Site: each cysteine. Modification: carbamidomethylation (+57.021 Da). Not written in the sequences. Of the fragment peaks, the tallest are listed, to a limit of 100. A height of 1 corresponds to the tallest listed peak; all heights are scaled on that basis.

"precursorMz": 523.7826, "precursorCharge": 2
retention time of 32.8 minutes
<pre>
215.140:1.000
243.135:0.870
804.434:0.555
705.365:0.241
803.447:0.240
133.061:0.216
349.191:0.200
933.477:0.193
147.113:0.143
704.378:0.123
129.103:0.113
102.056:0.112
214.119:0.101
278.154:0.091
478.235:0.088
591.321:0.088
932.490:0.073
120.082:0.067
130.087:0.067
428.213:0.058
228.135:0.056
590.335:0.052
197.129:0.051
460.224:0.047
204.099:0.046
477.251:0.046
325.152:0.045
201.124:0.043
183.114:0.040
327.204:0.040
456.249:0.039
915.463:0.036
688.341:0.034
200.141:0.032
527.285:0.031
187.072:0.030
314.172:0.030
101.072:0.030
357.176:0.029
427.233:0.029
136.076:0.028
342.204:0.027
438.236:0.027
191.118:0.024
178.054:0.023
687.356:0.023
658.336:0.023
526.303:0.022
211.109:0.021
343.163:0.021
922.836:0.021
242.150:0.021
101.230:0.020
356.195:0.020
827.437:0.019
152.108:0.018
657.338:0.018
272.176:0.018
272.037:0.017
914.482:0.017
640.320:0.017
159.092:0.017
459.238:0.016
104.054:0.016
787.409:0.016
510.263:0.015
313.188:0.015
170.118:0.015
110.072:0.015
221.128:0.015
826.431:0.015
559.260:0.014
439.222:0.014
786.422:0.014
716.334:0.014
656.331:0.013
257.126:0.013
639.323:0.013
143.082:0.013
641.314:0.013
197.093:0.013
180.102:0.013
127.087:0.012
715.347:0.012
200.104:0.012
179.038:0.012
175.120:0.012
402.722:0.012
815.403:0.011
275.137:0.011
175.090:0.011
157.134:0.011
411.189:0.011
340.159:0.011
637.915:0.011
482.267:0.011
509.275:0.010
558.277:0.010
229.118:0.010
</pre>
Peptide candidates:
1. LEVNLQ(+0.98)AMK - 75%
2. LEVN(+0.98)LQAMK - 25%
The fragments leave the site open.
Protein match: Myosin-9 (MYH9, P35579)
Organism: Homo sapiens
Neutral mass: 1045.551 Da
Fragment annotation for the leading candidate: imm. E 102.056 | imm. M 104.054 | y_1-H2O 129.103 | y_1-NH3 130.087 | y_1 147.113 | int(NL-CO) 200.141 | int(EV-CO) 201.124 | int(EV-H2O) 211.109 | int(VN) 214.119 | a_2 215.140 | int(NL) 228.135 | int(EV) 229.118 | b_2 243.135 | y_2 278.154 | int(LQ(+0.98)A) 314.172 | int(EVN-H2O) 325.152 | int(VNL) 327.204 | b_3 342.204 | int(EVN) 343.163 | y_3 349.191 | int(NLQ(+0.98)) 357.176 | y_7++ 402.722 | int(NLQ(+0.98)A) 428.213 | b_4-H2O 438.236 | b_4-NH3 439.222 | b_4 456.249 | y_4-H2O 460.224 | y_4 478.235 | y_5 591.321 | y_6-NH3 688.341 | y_6 705.365 | y_7-NH3 787.409 | y_7 804.434 | y_8-H2O 915.463 | y_8 933.477

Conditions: The biological material was derived from Homo sapiens. Conditions of this sample: strain: HUVEC; material: endothelial cell lysate immunoprecipitate; treatment: VEGF; time: 10 min; extract: control IP (mouse IgG); method: nanoLC-MS/MS Q Exactive, label-free DDA. Proteolytic enzyme: trypsin. Note that fragmentation was by HCD.